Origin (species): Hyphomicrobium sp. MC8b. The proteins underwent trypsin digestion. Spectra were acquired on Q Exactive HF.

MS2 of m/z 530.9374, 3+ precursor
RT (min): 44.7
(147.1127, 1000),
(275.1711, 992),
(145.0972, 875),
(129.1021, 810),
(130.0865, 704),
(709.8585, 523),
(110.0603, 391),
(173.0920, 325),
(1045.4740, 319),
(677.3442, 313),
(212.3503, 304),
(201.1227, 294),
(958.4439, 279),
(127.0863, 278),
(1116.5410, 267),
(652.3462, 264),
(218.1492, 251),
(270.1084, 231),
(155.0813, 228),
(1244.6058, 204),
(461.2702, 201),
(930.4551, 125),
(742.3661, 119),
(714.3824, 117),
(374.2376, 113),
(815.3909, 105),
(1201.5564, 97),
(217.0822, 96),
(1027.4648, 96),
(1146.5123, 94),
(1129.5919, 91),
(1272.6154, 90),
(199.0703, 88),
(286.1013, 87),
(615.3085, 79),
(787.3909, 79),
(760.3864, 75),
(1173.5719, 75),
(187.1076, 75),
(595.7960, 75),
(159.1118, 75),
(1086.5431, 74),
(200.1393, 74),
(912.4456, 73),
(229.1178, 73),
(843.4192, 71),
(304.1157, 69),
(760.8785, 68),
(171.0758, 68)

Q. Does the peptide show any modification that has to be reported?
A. No modification to report.

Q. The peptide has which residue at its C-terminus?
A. Lysine, K.

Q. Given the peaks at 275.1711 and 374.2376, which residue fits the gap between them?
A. The two peaks differ by 99.0665; this matches valine (V), residue mass 99.0684.

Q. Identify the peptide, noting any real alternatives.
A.
- ATDLEREVSESVGAK 99%

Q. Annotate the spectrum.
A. y1 at 147.11, y3 at 275.17, a2 at 145.10, y1-H2O at 129.10, y1-NH3 at 130.09, y13^2 at 709.86, b2 at 173.09, y7 at 677.34, y2-NH3 at 201.12, y12^2 at 652.35, y2 at 218.15, b3-H2O at 270.11, b2-H2O at 155.08, y5 at 461.27, y4 at 374.24, b7 at 815.39, internal-TD at 217.08, internal-TD-H2O at 199.07, internal-SES-H2O at 286.10, a7 at 787.39, y14^2 at 760.39, y11-NH3 at 1173.57, internal-VS at 187.11, y11^2 at 595.80, internal-VS-CO at 159.11, y2-H2O at 200.14, internal-DL at 229.12, internal-SES at 304.12

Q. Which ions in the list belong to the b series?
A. b2 and b7.

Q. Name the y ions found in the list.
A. y1, y2, y3, y4, y5, y7, y11, y12, y13 and y14.